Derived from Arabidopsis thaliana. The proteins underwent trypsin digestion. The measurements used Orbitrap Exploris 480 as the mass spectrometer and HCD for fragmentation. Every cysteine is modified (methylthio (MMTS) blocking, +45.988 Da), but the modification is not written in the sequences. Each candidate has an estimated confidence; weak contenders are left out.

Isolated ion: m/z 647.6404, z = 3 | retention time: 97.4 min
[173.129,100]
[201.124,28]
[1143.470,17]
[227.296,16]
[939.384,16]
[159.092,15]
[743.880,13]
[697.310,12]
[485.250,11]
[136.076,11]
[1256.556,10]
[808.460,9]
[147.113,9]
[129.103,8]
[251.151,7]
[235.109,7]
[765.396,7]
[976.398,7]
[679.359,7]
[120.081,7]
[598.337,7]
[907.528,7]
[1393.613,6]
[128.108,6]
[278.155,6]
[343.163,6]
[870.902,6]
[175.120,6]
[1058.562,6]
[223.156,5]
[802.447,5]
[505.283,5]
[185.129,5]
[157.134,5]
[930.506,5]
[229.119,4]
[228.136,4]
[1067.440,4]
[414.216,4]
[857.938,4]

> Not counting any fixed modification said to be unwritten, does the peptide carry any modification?
Negative.

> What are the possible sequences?
SIAYIHICDNPYNLMK [99%]

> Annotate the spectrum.
  147.11 y1
  278.16 y2
  505.28 y4
  765.40 y6
  1143.47 y9
  1256.56 y10
  1393.61 y11
  697.31 y11++
  870.90 y14++
  201.12 b2
  129.10 y1-H2O
  173.13 a2
  157.13 int(IA-CO)
  185.13 int(IA)
  223.16 int(IH-CO)
  228.14 int(NL)
  235.11 int(AY)
  251.15 int(IH)
  414.22 int(YIH)
  485.25 int(AYIH)
  136.08 Y immonium